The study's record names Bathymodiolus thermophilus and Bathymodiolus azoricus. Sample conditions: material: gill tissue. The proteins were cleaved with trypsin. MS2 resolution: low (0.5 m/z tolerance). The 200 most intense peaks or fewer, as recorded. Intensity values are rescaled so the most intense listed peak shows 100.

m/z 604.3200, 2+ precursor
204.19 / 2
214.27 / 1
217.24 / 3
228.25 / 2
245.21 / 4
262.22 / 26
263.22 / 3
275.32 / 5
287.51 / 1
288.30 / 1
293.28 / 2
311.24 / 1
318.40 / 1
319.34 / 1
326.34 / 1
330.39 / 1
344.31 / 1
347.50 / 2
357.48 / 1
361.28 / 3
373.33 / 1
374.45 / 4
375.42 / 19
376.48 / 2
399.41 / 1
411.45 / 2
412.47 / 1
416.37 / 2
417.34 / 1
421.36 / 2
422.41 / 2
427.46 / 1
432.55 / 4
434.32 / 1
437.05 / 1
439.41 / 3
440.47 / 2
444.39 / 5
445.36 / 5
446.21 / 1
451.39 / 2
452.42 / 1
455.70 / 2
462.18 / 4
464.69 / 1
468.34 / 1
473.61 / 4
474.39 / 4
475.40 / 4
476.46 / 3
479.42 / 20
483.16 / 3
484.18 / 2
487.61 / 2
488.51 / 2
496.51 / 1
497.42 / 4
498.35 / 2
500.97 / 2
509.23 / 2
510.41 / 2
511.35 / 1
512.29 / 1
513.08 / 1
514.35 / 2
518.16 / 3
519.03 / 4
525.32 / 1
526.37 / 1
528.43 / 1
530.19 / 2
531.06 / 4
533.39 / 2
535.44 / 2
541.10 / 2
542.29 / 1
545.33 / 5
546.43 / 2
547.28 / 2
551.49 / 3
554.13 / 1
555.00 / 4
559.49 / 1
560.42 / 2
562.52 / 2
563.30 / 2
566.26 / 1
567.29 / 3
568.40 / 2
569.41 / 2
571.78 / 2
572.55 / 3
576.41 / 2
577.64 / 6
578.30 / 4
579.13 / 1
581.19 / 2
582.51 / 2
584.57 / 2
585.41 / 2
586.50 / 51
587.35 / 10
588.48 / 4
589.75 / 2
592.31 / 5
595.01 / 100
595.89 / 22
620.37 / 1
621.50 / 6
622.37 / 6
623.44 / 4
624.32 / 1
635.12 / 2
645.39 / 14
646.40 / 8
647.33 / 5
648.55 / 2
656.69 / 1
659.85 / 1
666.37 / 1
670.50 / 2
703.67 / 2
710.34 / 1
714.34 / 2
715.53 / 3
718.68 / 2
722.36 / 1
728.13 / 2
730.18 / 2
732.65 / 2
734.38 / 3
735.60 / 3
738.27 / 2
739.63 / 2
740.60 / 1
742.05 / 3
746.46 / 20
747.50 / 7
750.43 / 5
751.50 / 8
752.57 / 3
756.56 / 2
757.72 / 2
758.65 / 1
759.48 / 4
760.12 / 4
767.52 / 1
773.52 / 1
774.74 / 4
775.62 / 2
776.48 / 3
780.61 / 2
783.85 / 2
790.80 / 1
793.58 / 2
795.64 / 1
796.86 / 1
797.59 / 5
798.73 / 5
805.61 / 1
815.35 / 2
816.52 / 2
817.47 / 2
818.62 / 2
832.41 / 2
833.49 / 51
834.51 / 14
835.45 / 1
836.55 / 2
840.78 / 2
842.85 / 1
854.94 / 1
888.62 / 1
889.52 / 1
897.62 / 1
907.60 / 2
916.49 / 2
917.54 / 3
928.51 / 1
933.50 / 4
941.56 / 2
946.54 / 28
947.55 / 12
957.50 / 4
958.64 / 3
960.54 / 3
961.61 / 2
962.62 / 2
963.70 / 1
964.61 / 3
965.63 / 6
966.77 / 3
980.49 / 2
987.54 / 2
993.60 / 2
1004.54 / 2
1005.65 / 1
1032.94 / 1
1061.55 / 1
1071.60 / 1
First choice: FNLSTGDVVAGK
Match probability: 0.99
Monoisotopic mass: 1206.6245 Da
Error: +0.8 ppm
Cleavages seen: 7 of 11
Annotated peaks:
- precursor-H2O^2+, 595.01
- y9, 833.49
- y10, 946.54
- b2, 262.22
- y8, 746.46
- b3, 375.42
- y7, 645.39
- b8, 834.51
- y10 13C, 947.55
- y7 13C, 646.40
- y8 13C, 747.50
- y3, 275.32
- b4-NH3, 445.36
- b4-H2O, 444.39
- b5-H2O, 545.33
- b2-NH3, 245.21
- b9, 933.50
- b5, 563.30
- a5, 535.44
- b3 13C, 376.48
- y2, 204.19
- b10, 1004.54
- b10-NH3, 987.54
- b5-H2O 13C, 546.43
- b10 13C, 1005.65
- b4-NH3 13C, 446.21
- b8 13C, 835.45